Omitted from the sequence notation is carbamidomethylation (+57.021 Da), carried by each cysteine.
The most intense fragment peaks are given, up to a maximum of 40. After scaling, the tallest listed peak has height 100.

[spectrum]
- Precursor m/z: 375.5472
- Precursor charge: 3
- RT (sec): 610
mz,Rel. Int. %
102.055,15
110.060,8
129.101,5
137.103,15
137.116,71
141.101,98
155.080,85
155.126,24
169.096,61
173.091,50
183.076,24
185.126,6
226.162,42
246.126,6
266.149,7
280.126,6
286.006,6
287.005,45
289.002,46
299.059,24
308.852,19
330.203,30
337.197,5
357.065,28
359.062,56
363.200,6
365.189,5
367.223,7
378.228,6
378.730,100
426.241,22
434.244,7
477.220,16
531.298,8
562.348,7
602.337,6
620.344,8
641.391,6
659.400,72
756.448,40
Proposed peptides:
1) EAPAPPK[Label:13C(6)15N(2)]AEAK[Label:13C(6)15N(2)] (prob. 99%)
Modifications: a heavy SILAC label on K7 and a heavy SILAC label on K11 | Chemical formula: C37[13C]12H81N9[15N]4O16 | Calculated mass: 1123.6208 Da | Precursor mass error: -0.9 ppm | Explained intensity: 66% | Bonds covered: 7 of 10 | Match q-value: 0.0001 | From protein: Large ribosomal subunit protein uL23 (RPL23A, P62750) | Location: 8-18 | Measured neutral mass: 1123.620 Da
Ion assignments: 378.730 (y7++), 141.101 (internal-AP-CO), 659.400 (y6), 137.116 (y1-H2O), 169.096 (internal-AP), 173.091 (a2), 226.162 (y2), 756.448 (y7), 330.203 (y6++), 155.126 (y1), 183.076 (b2-H2O), 426.241 (y4), 308.852 (y9+++), 102.055 (a1), 531.298 (internal-PPK[Label:13C(6)15N(2)]AE), 562.348 (y5), 266.149 (internal-PAP), 434.244 (internal-PK[Label:13C(6)15N(2)]AE), 602.337 (internal-PPK[Label:13C(6)15N(2)]AEA), 280.126 (b3-H2O), 363.200 (internal-PAPP), 641.391 (y6-H2O), 337.197 (y3-H2O)

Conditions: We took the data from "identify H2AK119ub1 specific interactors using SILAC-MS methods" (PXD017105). Taxon: Homo sapiens. The sample: strain: HEK293T; material: nuclear extract pull-down; extract: mononucleosome pull-down, in-gel digest; bait: H2AK119ub1 mononucleosome and unmodified H2A mononucleosome mixed. Proteolysis was carried out with trypsin. Acquisition: HCD on Q Exactive.